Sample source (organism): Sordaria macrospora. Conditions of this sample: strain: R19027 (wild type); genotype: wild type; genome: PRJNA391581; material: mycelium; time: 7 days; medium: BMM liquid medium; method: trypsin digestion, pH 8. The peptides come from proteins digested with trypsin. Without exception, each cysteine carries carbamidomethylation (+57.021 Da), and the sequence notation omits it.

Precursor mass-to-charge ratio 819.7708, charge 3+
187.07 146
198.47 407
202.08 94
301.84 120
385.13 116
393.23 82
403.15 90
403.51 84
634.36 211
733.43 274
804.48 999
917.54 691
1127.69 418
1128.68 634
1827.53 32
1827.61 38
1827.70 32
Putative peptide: DASEVELNSIASNPLLAVQLFAR
Confidence: 90%
Next best: n/a
PTMs: none
Elemental formula: C108H177N29O36
Backbone bonds with an ion: 8 of 22
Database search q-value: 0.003
Source protein: Alkaline phosphatase (SMACR_01952, A0A8S8ZLL2)
Residues: 464-486
Organism: Sordaria macrospora
Observed mass: 2456.291 Da
Specificity: one end was not made by the enzyme
Residues the ladder does not order: D1-A2, S3-E4, V5-N13, P14-L15, Q19-L20, F21-R23
Fragment matches: 393.23 [y3+] | 634.36 [y5+] | 733.43 [y6+] | 804.48 [y7+] | 917.54 [y8+] | 1127.69 [y10+] | 187.07 [b2+] | 403.15 [b4+] | 385.13 [b4-H2O+] | 202.08 [internal-NS]